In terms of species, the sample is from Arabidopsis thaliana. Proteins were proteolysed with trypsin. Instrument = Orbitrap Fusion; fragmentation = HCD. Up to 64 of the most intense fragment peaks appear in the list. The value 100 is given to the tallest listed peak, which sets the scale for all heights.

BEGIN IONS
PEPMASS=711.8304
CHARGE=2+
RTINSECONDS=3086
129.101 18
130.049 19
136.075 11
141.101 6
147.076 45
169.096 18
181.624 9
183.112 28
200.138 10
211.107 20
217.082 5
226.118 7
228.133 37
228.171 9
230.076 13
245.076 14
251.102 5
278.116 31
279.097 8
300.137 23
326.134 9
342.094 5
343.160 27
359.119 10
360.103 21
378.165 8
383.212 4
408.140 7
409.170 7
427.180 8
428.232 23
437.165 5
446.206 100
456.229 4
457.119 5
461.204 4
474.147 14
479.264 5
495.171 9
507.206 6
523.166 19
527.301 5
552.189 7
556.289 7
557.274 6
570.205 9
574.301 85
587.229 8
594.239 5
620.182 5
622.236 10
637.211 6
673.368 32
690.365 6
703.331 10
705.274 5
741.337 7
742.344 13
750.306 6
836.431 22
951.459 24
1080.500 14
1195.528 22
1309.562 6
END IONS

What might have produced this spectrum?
{"LNDEDYVKPAMQ": "firm, 99%"}

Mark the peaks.
130.049 y1-NH3+, 136.075 immonium Y, 141.101 int PA-CO, 147.076 y1+, 169.096 int PA, 200.138 a2+, 211.107 b2-NH3+, 217.082 int DE-CO, 228.133 b2+, 228.171 int VK, 230.076 int ND, 245.076 int DE, 251.102 int DY-CO, 278.116 y2+, 279.097 int DY, 300.137 int PAM, 326.134 b3-NH3+, 342.094 int DED-H2O, 343.160 b3+, 359.119 int NDE, 360.103 int DED, 378.165 int DYV, 408.140 int EDY, 428.232 int KPAM, 446.206 y4+, 474.147 int NDED, 507.206 int EDYV, 523.166 int DEDY, 557.274 y5-NH3+, 570.205 b5-NH3+, 574.301 y5+, 587.229 b5+, 673.368 y6+, 836.431 y7+, 951.459 y8+, 1080.500 y9+, 1195.528 y10+, 1309.562 y11+

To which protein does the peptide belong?
Metacaspase-4 (AMC4, O64517), residues 303 to 314; number of other genes with the same peptide: 1.

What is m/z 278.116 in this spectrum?
m/z 278.116 is identified as y2+, representing the last 2 residues (MQ), charge 1+.